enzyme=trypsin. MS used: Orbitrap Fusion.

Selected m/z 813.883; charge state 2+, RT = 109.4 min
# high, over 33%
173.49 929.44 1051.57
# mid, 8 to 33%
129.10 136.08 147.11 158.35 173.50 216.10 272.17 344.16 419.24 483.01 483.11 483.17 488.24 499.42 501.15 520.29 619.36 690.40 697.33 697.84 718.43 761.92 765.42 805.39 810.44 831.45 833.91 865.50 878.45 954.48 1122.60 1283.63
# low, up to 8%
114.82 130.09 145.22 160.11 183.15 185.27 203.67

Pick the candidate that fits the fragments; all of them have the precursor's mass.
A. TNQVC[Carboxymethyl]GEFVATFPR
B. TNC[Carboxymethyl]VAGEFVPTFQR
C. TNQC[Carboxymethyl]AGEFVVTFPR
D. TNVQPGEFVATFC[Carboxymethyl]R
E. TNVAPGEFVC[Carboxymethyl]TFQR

The peptide is TNQC[Carboxymethyl]AGEFVVTFPR (C).

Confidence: 99%
Interpreted peaks: 272.17 [y2] | 419.24 [y3] | 520.29 [y4] | 619.36 [y5] | 718.43 [y6] | 865.50 [y7] | 1051.57 [y9] | 1122.60 [y10] | 1283.63 [y11] | 216.10 [b2] | 344.16 [b3] | 697.33 [y12-H2O²⁺]